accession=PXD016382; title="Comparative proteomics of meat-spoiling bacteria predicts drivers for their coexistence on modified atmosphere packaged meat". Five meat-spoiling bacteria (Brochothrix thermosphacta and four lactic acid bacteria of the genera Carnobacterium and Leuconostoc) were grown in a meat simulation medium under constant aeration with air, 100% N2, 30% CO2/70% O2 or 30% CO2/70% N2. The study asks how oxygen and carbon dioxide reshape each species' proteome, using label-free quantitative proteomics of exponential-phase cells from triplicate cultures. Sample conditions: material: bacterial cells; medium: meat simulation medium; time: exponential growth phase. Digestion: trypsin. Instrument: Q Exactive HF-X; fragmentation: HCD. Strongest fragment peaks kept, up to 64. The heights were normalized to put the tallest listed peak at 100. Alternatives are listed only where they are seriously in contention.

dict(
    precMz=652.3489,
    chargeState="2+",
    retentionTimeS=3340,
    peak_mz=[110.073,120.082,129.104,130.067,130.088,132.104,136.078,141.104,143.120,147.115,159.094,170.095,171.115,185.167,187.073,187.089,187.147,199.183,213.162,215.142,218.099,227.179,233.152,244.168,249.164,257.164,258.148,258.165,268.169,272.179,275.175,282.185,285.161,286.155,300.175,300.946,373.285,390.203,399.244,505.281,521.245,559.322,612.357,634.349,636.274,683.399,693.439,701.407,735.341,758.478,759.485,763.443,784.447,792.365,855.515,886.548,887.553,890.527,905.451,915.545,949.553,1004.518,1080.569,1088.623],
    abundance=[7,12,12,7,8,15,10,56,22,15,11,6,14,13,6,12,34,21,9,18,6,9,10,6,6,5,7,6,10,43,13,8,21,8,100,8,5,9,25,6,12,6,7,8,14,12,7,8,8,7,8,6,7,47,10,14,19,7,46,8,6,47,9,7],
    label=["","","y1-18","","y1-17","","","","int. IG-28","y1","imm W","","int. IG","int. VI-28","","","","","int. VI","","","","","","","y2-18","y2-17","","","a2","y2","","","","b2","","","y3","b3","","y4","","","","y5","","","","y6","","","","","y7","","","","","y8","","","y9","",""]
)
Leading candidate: IWVIGVDMDQK
Confidence: 99%
PTMs: none; Theoretical neutral mass: 1302.6642 Da; Precursor mass error: +14.6 ppm; Measured neutral mass: 1302.683 Da; Order not fixed by the main ion series: I1-W2